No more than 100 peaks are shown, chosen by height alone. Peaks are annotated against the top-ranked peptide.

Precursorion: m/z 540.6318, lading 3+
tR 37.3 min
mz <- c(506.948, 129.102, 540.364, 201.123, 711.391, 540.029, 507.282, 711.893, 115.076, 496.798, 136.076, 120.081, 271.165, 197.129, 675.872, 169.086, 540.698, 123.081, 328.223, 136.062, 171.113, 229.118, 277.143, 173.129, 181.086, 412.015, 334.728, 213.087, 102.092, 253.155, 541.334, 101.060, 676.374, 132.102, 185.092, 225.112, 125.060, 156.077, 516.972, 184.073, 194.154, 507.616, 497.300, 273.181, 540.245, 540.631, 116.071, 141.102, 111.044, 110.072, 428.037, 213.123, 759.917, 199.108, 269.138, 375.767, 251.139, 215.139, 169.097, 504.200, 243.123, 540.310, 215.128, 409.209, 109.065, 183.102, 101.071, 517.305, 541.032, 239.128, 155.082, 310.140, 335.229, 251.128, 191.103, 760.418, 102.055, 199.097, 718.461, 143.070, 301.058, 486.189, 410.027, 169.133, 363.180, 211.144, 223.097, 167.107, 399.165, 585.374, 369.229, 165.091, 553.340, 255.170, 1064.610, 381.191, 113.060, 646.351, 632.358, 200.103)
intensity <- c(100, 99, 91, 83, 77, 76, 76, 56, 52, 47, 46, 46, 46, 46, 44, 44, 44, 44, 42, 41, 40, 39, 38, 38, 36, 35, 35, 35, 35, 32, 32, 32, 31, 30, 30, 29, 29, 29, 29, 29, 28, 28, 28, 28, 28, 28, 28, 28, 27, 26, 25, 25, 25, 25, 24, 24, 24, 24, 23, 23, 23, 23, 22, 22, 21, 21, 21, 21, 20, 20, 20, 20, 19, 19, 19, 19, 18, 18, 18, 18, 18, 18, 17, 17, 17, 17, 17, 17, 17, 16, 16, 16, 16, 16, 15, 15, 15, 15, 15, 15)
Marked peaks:
immonium Q 101.071
immonium E 102.055
y1+ 132.102
immonium Y 136.076
a2+ 171.113
b2+ 199.108
y14+++ 506.948
y14+++ isotope 507.282
y14+++ 2nd isotope 507.616
prec+++ 540.631
y11++ 632.358
y12++ 675.872
y12++ isotope 676.374
y13++ 711.391
y13++ isotope 711.893
y14++ 759.917
y14++ isotope 760.418
y9+ 1064.610
Candidates:
1. TPASAQTAAKREIYL [good, 90%]
Mods: none | Elemental formula: C71H118N20O23 | Precursor error: +3.5 ppm | Bond coverage: 6 of 14 | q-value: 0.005 | From protein: Protocadherin 1 (Pcdh1, F7BJK1) | Residues: 1063-1077 | Order taken from the database: A5-Q6, T7-Y14

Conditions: The sample derives from Mus musculus. The sample: material: brain; strain: C57BL/KS; genotype: Lepr db/+; health: lean control; time: age 15 weeks. The experiment did not involve protease digestion of the sample. Fragmentation type: HCD.